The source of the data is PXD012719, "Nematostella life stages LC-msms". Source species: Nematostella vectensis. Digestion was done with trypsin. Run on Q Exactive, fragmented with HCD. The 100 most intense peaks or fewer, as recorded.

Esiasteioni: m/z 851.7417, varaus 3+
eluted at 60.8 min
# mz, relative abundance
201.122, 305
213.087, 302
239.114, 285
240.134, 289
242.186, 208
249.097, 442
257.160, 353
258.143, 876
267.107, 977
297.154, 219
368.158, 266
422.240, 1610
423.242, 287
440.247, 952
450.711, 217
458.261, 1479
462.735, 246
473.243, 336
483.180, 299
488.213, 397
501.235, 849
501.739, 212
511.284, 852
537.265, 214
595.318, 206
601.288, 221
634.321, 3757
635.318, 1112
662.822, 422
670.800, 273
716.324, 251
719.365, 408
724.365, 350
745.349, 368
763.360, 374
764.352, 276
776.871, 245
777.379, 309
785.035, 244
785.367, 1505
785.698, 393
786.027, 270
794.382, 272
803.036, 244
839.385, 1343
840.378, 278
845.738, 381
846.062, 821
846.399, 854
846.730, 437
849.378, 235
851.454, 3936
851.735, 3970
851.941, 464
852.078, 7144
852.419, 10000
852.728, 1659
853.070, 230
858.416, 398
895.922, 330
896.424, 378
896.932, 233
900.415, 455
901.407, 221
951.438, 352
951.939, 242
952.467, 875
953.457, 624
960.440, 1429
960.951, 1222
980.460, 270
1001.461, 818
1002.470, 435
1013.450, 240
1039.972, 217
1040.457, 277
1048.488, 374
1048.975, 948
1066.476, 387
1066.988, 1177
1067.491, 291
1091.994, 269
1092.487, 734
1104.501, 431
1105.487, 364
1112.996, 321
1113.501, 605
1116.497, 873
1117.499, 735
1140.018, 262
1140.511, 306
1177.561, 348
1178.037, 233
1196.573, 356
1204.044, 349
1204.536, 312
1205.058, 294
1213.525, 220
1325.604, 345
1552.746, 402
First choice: SLKEHEDIKDEIDTHEPDFQK
How sure: confident
PTMs: none | Monoisotopic mass: 2552.2031 Da | Error: +0.1 ppm | Explained intensity: 50% | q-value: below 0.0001 | Protein: Spectrin beta chain (NEMVEDRAFT_v1g165235, A7S1C0) | Species: Nematostella vectensis | Measured neutral mass: 2552.203 Da
Fragment annotation: 201.12: b2 | 213.09: internal-PD | 239.11: internal-TH | 242.19: internal-LK | 249.10: internal-EH-18 | 257.16: y2-18 | 258.14: y2-17 | 267.11: internal-EH | 368.16: internal-THE | 422.24: y3 | 423.24: y3 13C | 440.25: b4-18 | 450.71: y7^2 | 458.26: b4 | 483.18: internal-DTHE | 488.21: internal-PDFQ | 501.24: y8^2 | 501.74: y8^2 13C | 537.27: y4 | 595.32: b5 | 634.32: y5 | 662.82: b11^2 | 670.80: y11-18^2 | 719.37: b12^2 | 724.37: b6 | 745.35: y6-18 | 763.36: y6 | 776.87: b13^2 | 777.38: b13^2 13C | 785.04: y19^3 | 839.39: b7 | 845.74: p-18^3 | 846.06: p-17^3 | 846.40: p-17^3 13C | 846.73: p-17^3 13C2 | 851.74: p^3 | 895.92: b15^2 | 896.42: b15^2 13C | 896.93: b15^2 13C2 | 900.42: y7 | 951.44: b16-18^2 | 951.94: b16-18^2 13C | 952.47: b8 | 960.44: b16^2 | 960.95: b16^2 13C | 1001.46: y8 | 1002.47: y8 13C | 1039.97: y17-17^2 | 1048.49: y17^2 | 1066.48: b18^2 | 1104.50: y18-17^2 | 1113.00: y18^2 | 1113.50: y18^2 13C | 1116.50: y9 | 1117.50: y9 13C | 1140.02: b19^2 | 1140.51: b19^2 13C | 1177.56: b10-18 | 1204.04: b20^2 | 1204.54: b20^2 13C | 1552.75: b13